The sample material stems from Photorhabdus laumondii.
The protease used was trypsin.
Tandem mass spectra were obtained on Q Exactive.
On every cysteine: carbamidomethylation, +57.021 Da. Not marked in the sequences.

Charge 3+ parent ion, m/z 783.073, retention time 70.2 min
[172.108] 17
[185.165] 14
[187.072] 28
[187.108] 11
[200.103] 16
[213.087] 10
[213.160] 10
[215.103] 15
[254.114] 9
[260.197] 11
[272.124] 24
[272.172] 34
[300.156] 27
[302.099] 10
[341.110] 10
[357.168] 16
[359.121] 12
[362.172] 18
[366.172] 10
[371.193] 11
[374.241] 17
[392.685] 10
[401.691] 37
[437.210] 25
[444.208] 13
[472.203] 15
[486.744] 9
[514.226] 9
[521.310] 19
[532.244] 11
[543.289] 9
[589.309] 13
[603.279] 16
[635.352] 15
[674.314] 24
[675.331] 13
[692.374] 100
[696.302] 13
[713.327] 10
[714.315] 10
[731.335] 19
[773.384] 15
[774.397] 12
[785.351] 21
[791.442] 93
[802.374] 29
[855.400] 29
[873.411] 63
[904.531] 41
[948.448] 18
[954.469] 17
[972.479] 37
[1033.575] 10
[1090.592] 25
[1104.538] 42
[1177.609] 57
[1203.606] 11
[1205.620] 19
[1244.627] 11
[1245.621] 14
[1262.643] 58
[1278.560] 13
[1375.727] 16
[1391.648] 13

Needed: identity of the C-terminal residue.
The residue is lysine (K).

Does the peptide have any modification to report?
The answer is yes: deamidation on N13.

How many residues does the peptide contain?
Peptide length = 23 residues.

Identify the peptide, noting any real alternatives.
  QAPDFTAAAVLGN(+0.98)GEIVGNFNLK, 0.98

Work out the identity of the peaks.
172.108 -> a2+; 185.165 -> internal-VL-CO; 187.072 -> internal-GE; 200.103 -> b2+; 213.087 -> internal-PD; 213.160 -> internal-VL; 260.197 -> y2+; 300.156 -> internal-GEI; 302.099 -> internal-N(+0.98)GE; 359.121 -> internal-GN(+0.98)GE; 374.241 -> y3+; 521.310 -> y4+; 532.244 -> internal-PDFTA; 603.279 -> internal-PDFTAA; 635.352 -> y5+; 692.374 -> y6+; 713.327 -> b7-H2O+; 714.315 -> b7-NH3+; 731.335 -> b7+; 785.351 -> b8-NH3+; 791.442 -> y7+; 802.374 -> b8+; 855.400 -> b9-H2O+; 873.411 -> b9+; 904.531 -> y8+; 954.469 -> b10-H2O+; 972.479 -> b10+; 1033.575 -> y9+; 1090.592 -> y10+; 1205.620 -> y11+; 1244.627 -> y12-H2O+; 1245.621 -> y12-NH3+; 1262.643 -> y12+; 1375.727 -> y13+

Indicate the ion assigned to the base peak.
Ion: y6+. m/z: 692.374. Corresponds to the last 6 residues (GNFNLK), charge 1+.